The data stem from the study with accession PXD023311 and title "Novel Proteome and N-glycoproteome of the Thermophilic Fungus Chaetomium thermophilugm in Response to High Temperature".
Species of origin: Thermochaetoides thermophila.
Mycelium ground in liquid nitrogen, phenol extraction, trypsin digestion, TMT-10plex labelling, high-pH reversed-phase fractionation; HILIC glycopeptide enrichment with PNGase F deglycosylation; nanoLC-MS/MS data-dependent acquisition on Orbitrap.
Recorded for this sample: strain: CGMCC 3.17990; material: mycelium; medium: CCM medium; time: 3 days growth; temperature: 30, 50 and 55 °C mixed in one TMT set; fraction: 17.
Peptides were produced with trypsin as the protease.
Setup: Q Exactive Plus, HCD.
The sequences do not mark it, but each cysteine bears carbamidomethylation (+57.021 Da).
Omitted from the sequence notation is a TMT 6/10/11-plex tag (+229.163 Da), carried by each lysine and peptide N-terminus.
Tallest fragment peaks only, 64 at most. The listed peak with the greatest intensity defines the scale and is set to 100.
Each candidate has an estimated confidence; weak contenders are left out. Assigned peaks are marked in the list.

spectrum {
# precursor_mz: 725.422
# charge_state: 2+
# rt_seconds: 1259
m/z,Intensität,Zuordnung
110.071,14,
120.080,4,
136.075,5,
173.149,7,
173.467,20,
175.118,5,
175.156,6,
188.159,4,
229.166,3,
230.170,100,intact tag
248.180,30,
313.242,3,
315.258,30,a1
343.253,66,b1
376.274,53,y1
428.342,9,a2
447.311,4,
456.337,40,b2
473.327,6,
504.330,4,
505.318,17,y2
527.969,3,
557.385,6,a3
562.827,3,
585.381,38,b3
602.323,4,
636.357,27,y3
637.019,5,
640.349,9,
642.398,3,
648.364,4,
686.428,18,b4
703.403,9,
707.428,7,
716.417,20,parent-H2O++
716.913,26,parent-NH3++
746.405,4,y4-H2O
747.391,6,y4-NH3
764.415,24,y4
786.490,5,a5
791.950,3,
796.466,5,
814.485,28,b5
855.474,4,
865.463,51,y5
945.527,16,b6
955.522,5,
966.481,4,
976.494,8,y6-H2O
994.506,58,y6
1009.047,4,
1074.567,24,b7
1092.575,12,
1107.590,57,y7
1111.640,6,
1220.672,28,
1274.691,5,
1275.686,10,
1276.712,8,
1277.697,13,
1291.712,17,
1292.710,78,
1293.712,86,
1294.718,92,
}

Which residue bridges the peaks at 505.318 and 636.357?
The residue matching the gap of 131.039 is methionine (M), residue mass 131.040.

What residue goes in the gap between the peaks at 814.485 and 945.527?
Here the gap is 131.042, a match for methionine (M) with its residue mass of 131.040.

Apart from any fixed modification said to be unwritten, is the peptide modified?
No.

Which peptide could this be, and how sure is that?
LIETQMEK, very strong

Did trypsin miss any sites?
None present.